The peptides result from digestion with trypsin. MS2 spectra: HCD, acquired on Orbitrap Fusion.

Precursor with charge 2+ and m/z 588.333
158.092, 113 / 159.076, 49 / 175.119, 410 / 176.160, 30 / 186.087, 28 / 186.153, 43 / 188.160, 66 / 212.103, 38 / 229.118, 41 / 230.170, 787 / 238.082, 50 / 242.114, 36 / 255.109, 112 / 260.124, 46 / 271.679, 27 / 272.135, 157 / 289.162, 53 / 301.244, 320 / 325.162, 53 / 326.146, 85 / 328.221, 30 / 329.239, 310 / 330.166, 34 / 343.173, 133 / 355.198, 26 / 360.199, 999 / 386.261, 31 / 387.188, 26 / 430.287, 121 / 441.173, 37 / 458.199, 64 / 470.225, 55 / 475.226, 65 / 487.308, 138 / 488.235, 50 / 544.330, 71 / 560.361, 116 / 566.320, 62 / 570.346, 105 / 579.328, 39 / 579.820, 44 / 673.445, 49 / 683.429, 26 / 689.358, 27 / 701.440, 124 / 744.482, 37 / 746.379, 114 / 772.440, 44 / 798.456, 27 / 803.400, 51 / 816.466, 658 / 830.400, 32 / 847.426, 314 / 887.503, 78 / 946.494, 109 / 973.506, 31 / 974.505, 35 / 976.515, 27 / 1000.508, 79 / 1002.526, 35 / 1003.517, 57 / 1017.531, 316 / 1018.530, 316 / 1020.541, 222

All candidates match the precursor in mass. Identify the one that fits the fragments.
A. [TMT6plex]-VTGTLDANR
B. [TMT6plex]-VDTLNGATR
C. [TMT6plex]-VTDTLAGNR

Candidate A. Matching b and y ions: 13 for A, 4 for B and 7 for C.

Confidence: 0.99
Annotation: 158.092 -> y(1)-NH3, 159.076 -> internal-TG, 175.119 -> y(1), 186.087 -> internal-AN, 229.118 -> internal-LD, 230.170 -> cleaved tag, 242.114 -> internal-TGT-H2O, 260.124 -> internal-TGT, 272.135 -> y(2)-NH3, 289.162 -> y(2), 301.244 -> a(1), 329.239 -> b(1), 330.166 -> internal-TLD, 343.173 -> y(3)-NH3, 360.199 -> y(3), 387.188 -> internal-GTLD, 430.287 -> b(2), 458.199 -> y(4)-NH3, 475.226 -> y(4), 487.308 -> b(3), 570.346 -> b(4)-H2O, 579.328 -> parent-H2O(2+), 579.820 -> parent-NH3(2+), 673.445 -> a(5), 683.429 -> b(5)-H2O, 689.358 -> y(6), 701.440 -> b(5), 746.379 -> y(7), 798.456 -> b(6)-H2O, 816.466 -> b(6), 830.400 -> y(8)-NH3, 847.426 -> y(8), 887.503 -> b(7)